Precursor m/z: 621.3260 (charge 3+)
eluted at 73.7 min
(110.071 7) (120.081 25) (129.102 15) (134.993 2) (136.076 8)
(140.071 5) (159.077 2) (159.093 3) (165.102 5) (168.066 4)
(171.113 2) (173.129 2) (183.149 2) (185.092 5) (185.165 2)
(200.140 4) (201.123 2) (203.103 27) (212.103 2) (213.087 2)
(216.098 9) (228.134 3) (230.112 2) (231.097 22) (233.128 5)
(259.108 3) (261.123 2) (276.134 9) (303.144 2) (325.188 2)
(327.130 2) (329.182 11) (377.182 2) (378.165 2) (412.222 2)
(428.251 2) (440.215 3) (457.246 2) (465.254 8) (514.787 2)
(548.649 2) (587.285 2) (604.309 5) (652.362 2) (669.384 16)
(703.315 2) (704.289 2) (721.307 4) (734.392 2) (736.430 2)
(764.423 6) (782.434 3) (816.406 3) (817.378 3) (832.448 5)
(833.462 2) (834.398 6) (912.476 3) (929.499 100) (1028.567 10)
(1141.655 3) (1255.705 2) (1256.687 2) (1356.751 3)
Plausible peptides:
1) TEFQTNLVPYPRIHF	99%
Monoisotopic mass: 1860.9523 Da; Cleavages seen: 10 of 14; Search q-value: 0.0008
Identified fragments: 929.499 = y(7) | 203.103 = a(2) | 120.081 = immonium F | 231.097 = b(2) | 669.384 = y(5) | 329.182 = int TNL | 1028.567 = y(8) | 216.098 = int TN | 276.134 = int FQ | 136.076 = immonium Y | 465.254 = y(7)++ | 110.071 = immonium H | 764.423 = int PYPRIH | 834.398 = b(7) | 233.128 = int PY-CO | 832.448 = y(6) | 200.140 = int NL-CO | 721.307 = b(6) | 228.134 = int NL | 912.476 = y(7)-NH3 | 817.378 = b(7)-NH3 | 1356.751 = y(11) | 1141.655 = y(9) | 261.123 = int PY | 212.103 = int QT-H2O | 457.246 = int VPYP | 378.165 = b(3) | 652.362 = y(5)-NH3 | 428.251 = int TNLV | 1255.705 = y(10) | 213.087 = b(2)-H2O | 230.112 = int QT | 303.144 = y(2) | 514.787 = y(8)++ | 377.182 = int FQT | 704.289 = b(6)-NH3 | 734.392 = y(12)-NH3++

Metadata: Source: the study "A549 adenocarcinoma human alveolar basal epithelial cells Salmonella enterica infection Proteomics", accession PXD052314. The study's record names Escherichia coli and Homo sapiens. Experimental condition: strain: A549; material: cells. Enzyme field: none; sample not digested. Run on Orbitrap Exploris 480, fragmented with HCD.